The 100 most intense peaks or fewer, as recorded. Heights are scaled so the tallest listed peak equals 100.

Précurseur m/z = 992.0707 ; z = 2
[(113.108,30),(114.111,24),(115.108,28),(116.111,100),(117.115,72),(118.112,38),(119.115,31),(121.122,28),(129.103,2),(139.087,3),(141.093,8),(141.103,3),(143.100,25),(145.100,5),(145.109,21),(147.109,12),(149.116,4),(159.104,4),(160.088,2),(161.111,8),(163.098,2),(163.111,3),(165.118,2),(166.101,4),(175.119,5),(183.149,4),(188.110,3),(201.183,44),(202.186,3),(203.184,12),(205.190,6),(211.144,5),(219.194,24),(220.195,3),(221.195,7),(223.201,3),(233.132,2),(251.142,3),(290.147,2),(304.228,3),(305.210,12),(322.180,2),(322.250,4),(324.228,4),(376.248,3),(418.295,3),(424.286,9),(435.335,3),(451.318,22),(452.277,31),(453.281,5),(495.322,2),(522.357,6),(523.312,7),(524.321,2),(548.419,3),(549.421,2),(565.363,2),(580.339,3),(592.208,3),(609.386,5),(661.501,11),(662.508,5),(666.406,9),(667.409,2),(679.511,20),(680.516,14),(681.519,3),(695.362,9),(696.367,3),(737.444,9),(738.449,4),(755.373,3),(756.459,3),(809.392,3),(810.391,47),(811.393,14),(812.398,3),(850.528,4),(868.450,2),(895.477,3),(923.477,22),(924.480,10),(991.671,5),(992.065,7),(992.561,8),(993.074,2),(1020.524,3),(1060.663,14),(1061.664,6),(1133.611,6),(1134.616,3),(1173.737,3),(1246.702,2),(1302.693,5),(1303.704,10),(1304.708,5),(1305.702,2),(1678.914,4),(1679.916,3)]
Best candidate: [iTRAQ8plex]-FAGDDIPIIAGSAK[iTRAQ8plex] (prob. 99%)
Modified residues: an iTRAQ 8-plex tag on the N-terminus and an iTRAQ 8-plex tag on K14
Elemental formula: C76[13C]14H147N21[15N]2O26
Error: -1.5 ppm
Cleavages seen: 13 of 13
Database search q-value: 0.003
Source protein: Elongation factor Tu (tuf, B0JSE0)
Residues: 163-176
Organism: Microcystis aeruginosa
Order not fixed by the main ion series: none
Assignments: reporter ion = 113.108; reporter ion = 114.111; reporter ion = 115.108; reporter ion = 116.111; reporter ion = 117.115; reporter ion = 118.112; reporter ion = 119.115; reporter ion = 121.122; whole tag = 305.210; int. IPI = 324.228; a1 = 424.286; y1 = 451.318; b1 = 452.277; b1 isotope = 453.281; a2 = 495.322; y2 = 522.357; b2 = 523.312; b3 = 580.339; y3 = 609.386; y4 = 666.406; y4 isotope = 667.409; b4 = 695.362; b4 isotope = 696.367; y5 = 737.444; y5 isotope = 738.449; b5 = 810.391; b5 isotope = 811.393; b5 2nd isotope = 812.398; y6 = 850.528; a6 = 895.477; b6 = 923.477; b6 isotope = 924.480; p++ = 992.065; p++ isotope = 992.561; b7 = 1020.524; y8 = 1060.663; y8 isotope = 1061.664; b8 = 1133.611; b8 isotope = 1134.616; y9 = 1173.737; b9 = 1246.702

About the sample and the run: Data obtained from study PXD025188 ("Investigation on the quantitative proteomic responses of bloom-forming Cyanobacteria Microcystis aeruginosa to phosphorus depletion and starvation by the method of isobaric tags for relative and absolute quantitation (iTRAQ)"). Organism of origin: Microcystis aeruginosa. The study asks how phosphorus limitation changes the proteome of the bloom-forming cyanobacterium Microcystis aeruginosa FACHB-905 and its microcystin production. Cultures were grown for 7 days at 5.4, 0.054 or 0 mg/L phosphorus, and biological replicates were combined in one 8-plex iTRAQ experiment. The runs are the 15 SCX fractions of that single labelled mixture. Recorded for this sample: strain: FACHB-905; material: cells; medium: BG-11 with varied phosphorus; time: 7 days; mixed conditions: phosphorus 5.4 mg/L (2 replicates), 0.054 mg/L (3 replicates), 0 mg/L (3 replicates); fraction: SCX fraction 5. Proteolytic enzyme: trypsin. MS instrument: Q Exactive HF | fragmentation: HCD.